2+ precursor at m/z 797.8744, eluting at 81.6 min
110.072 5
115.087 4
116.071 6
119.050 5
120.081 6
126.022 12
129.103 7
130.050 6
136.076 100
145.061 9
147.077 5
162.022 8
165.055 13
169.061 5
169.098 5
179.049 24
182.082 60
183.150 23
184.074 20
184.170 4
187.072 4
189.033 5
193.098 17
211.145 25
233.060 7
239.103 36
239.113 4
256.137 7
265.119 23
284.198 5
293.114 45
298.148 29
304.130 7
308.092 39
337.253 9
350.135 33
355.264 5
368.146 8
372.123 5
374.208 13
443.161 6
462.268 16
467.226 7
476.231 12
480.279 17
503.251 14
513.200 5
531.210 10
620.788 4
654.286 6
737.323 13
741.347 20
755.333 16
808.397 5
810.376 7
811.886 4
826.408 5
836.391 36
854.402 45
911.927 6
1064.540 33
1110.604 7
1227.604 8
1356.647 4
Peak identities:
m/z 136.08: imm Y
m/z 182.08: y1+
m/z 293.11: internal YE
m/z 854.40: b9+
m/z 836.39: b9-H2O+
m/z 239.10: y2+
m/z 1064.54: b11+
m/z 350.14: y3-H2O+
m/z 211.15: internal PI
m/z 183.15: internal PI-CO
m/z 265.12: internal YE-CO
m/z 741.35: y6+
m/z 755.33: b8+
m/z 503.25: internal PIYE
m/z 374.21: internal PIY
m/z 737.32: b8-H2O+
m/z 476.23: b10++
m/z 531.21: y4+
m/z 145.06: b2+
m/z 1227.60: b12+
m/z 368.15: y3+
m/z 467.23: b10-H2O++
m/z 654.29: b7+
m/z 513.20: y4-H2O+
m/z 826.41: a9+
m/z 169.06: internal EG-H2O
m/z 110.07: imm H
m/z 239.11: internal TH
m/z 187.07: internal EG
m/z 1356.65: b13+
Shortlist:
1) SGDGVTHTVPIYEGY (prob. 99%)
Mods: none
Molecular formula: C71H103N17O25
Calculated monoisotopic mass: 1593.7311 Da
Bonds covered: 9 of 14
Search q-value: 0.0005

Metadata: Species of origin: Mus musculus. No protease step here; the peptides were measured undigested. The experiment used HCD for fragmentation.